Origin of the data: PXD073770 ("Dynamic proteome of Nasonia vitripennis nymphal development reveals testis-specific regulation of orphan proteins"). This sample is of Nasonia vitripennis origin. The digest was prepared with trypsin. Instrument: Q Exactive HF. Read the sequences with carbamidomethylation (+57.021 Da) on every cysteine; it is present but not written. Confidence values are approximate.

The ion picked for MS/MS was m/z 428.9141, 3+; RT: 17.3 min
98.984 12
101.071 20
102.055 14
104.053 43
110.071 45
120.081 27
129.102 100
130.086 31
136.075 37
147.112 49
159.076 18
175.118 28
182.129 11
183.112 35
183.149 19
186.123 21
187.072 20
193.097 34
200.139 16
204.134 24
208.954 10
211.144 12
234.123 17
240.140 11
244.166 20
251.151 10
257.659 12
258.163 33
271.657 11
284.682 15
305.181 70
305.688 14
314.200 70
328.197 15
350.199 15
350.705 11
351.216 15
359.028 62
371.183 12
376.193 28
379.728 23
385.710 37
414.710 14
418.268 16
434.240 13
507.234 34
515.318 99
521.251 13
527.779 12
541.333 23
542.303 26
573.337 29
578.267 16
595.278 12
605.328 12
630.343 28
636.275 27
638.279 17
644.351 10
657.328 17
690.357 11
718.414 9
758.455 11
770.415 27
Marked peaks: y1 +K at 147.11, y2 +G at 204.13, y3 +T at 305.18, y4 +I at 418.27, y5 +P at 515.32, y5²⁺ at 258.16, y6 +D at 630.34, b4 at 542.30, b4²⁺ at 271.66, b5²⁺ +I at 328.20, b6 +D at 770.42, b6²⁺ at 385.71, b7²⁺ +P at 434.24, y1-H2O at 129.10, y1-NH3 at 130.09, y2-H2O at 186.12, immonium Q at 101.07, immonium E at 102.06
ID: RKQEIDPITGK, secure
Mods: none
Monoisotopic mass: 1283.7197 Da
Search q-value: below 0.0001
Order not fixed by the main ion series: R1-E4